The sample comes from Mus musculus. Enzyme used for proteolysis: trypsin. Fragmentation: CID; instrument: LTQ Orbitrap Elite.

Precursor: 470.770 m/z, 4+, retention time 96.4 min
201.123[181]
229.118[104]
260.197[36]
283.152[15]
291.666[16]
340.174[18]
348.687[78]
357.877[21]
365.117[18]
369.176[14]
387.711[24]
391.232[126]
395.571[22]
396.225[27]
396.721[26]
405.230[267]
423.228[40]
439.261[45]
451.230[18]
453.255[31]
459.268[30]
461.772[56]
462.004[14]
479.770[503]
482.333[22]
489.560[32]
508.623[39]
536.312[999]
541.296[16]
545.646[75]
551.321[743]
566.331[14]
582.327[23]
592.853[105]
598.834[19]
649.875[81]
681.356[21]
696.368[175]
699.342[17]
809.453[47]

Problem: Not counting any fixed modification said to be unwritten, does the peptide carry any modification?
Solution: No, there is none to report.

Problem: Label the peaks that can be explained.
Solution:
- 260.197: y2+
- 423.228: y7++
- 479.770: y8++
- 536.312: y9++
- 357.877: y9+++
- 592.853: y10++
- 395.571: y10+++
- 649.875: y11++
- 508.623: y13+++
- 551.321: y14+++
- 229.118: b2+
- 582.327: b5+
- 291.666: b5++
- 696.368: b6+
- 348.687: b6++
- 809.453: b7+
- 405.230: b7++
- 461.772: b8++
- 283.152: b5-NH3++
- 340.174: b6-NH3++
- 396.225: b7-H2O++
- 396.721: b7-NH3++
- 453.255: b8-NH3++
- 566.331: b10-H2O++
- 201.123: a2+

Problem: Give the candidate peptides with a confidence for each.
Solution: {"DLKPQNLLINERGELK": "confident"}

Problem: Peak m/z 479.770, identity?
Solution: The ion observed at m/z 479.770 is y8++. It represents the last 8 residues (INERGELK), charge 2+.

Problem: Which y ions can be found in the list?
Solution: y2, y7, y8, y9, y10, y11, y13 and y14.